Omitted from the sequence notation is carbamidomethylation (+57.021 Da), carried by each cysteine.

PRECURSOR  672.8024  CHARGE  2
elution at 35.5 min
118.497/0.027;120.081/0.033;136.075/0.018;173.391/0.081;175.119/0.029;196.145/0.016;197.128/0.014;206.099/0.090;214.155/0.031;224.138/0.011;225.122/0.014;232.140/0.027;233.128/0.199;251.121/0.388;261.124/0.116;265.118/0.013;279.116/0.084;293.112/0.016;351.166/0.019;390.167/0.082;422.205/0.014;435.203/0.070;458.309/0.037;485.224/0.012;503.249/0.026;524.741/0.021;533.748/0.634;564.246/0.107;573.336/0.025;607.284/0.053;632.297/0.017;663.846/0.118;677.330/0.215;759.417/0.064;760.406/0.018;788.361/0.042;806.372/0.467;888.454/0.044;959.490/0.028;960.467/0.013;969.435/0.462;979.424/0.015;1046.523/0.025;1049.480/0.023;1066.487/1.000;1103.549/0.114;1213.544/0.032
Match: MFPYELEMER (confidence 99%)
Modified residues: none
Molecular formula: C60H89N13O18S2
Bond coverage: 8 of 9
Source protein: Glutathione peroxidase (gpx1, A0A0D8FS71)
Species: Ferrimicrobium acidiphilum
Measured neutral mass: 1343.590 Da
Residues the ladder does not order: M8-E9
Marked peaks: [(120.08, "immonium F"), (136.08, "immonium Y"), (175.12, "y1"), (233.13, "int(PY-28)"), (251.12, "a2"), (261.12, "int(PY)"), (265.12, "int(YE-28)"), (279.12, "b2"), (293.11, "int(YE)"), (390.17, "int(PYE)"), (435.20, "y3"), (485.22, "y7^2"), (503.25, "int(PYEL)"), (524.74, "y8-18^2"), (533.75, "y8^2"), (564.25, "y4"), (607.28, "y9^2"), (632.30, "int(PYELE)"), (677.33, "y5"), (788.36, "y6-18"), (806.37, "y6"), (969.44, "y7"), (1066.49, "y8")]

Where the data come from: The sample was obtained from Ferrimicrobium acidiphilum DSM 19497. Sample conditions: run type: fraction series; strain: DSM 19497; material: cells; fraction: basic reverse phase fraction 09. Protein cleavage by trypsin. MS instrument: Orbitrap Fusion | fragmentation: HCD.